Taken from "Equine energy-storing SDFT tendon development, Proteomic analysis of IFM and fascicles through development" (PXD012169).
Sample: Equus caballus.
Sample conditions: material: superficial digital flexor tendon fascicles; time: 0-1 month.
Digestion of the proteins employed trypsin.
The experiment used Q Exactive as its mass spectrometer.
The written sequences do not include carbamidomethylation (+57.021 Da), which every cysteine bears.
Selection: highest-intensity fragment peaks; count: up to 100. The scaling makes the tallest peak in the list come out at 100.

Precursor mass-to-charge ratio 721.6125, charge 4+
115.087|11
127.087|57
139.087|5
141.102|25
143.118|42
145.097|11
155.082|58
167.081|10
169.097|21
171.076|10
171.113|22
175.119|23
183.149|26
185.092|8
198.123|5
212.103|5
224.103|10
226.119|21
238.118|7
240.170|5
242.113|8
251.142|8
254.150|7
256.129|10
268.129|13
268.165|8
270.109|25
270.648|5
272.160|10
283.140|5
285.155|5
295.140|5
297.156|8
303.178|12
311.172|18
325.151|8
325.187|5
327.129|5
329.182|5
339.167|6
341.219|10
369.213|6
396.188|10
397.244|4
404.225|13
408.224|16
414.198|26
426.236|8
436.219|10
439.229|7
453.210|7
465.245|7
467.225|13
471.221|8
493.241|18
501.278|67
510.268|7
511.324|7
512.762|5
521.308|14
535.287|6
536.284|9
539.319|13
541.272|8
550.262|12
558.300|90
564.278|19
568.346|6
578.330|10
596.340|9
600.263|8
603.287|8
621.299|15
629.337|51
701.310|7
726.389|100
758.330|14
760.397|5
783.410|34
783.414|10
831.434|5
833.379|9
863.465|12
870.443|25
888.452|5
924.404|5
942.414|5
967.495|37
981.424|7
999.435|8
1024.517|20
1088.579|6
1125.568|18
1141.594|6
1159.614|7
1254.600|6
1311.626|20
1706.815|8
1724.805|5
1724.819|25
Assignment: GLTGPIGPP(+15.99)GPAGAP(+15.99)GDKGETGPSGPAGPTGAR
Conf.: 0.70
Measured neutral mass: 2882.421 Da
Annotated peaks: GP-CO internal 127.09 | PA-CO internal 141.10 | a2 143.12 | GP internal 155.08 | PA internal 169.10 | P(+15.99)G internal 171.08 | b2 171.11 | y1 175.12 | AP(+15.99) internal 185.09 | GPA internal 226.12 | TGP-H2O internal 238.12 | GAP(+15.99) internal 242.11 | y5++ 251.14 | b3-H2O 254.15 | TGP internal 256.13 | GPP(+15.99) internal 268.13 | GPI internal 268.17 | y6-H2O++ 270.65 | b3 272.16 | GPAG internal 283.14 | PAGA internal 297.16 | y3 303.18 | b4-H2O 311.17 | GPP(+15.99)G internal 325.15 | GPIG internal 325.19 | b4 329.18 | P(+15.99)GPA internal 339.17 | LTGP internal 369.21 | P(+15.99)GPAG internal 396.19 | y4 404.23 | b5-H2O 408.22 | P(+15.99)GDK internal 414.20 | b5 426.24 | PP(+15.99)GPA internal 436.22 | P(+15.99)GPAGA internal 467.23 | P(+15.99)GDKG internal 471.22 | PP(+15.99)GPAG internal 493.24 | y5 501.28 | a6 511.32 | y12++ 512.76 | b6-H2O 521.31 | PIGPP(+15.99)G internal 535.29 | b6 539.32 | y6-NH3 541.27 | y6 558.30 | a7 568.35 | b7-H2O 578.33 | b7 596.34 | P(+15.99)GDKGE internal 600.26 | y7 629.34 | y8 726.39 | y9 783.41 | b10 863.47 | y10 870.44 | y11 967.50 | y12 1024.52 | b13 1088.58 | y13 1125.57 | b14-H2O 1141.59 | b14 1159.61 | y14 1254.60 | y15 1311.63 | y19-H2O 1706.82 | y19 1724.82